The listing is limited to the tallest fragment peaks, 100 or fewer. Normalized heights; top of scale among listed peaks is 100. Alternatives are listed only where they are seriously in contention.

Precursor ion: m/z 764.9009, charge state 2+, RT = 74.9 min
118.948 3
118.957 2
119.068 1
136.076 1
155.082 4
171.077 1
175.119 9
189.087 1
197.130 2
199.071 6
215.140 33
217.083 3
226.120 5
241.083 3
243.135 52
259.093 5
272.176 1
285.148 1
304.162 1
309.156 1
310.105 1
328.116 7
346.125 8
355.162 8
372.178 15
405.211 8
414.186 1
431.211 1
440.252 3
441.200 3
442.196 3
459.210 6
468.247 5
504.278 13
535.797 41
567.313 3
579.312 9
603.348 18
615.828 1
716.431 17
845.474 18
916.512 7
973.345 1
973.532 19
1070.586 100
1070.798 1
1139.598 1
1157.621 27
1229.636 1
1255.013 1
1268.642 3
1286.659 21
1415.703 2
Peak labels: y1 = 175.119, y2 = 304.162, y3 = 405.211, y4 = 504.278, y5 = 603.348, y6 = 716.431, y7 = 845.474, y8 = 916.512, y9 = 973.532, y10 = 1070.586, y10++ = 535.797, y11 = 1157.621, y11++ = 579.312, y12 = 1286.659, y13 = 1415.703, b2 = 243.135, b3 = 372.178, b4 = 459.210, y11-H2O = 1139.598, y12-H2O = 1268.642, b4-H2O = 441.200, a2 = 215.140, a4 = 431.211, internal PG = 155.082, internal ES-CO = 189.087, internal ES-H2O = 199.071, internal ES = 217.083, internal PGA = 226.120, internal EE-H2O = 241.083, internal EE = 259.093, internal EES-H2O = 328.116, internal EES = 346.125, internal PGAE = 355.162, internal PGAEL = 468.247, internal PGAELV = 567.313
Proposed peptides: {"IEESPGAELVVTER": "very strong, 99%"}
Mods: none
Formula: C65H109N17O25
Error: +6.0 ppm
Bond coverage: 13 of 13
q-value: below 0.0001
Protein: Programmed cell death protein 1 (Pdcd1, Q02242)
Order taken from the database: none

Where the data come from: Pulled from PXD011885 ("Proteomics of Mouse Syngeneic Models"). Sample origin: Mus musculus. Recorded for this sample: strain: EL4; tumor type: T cell lymphoma; extract: membrane-enriched fraction. The proteins were cleaved with trypsin. Spectra were acquired by HCD fragmentation; the instrument was Q Exactive.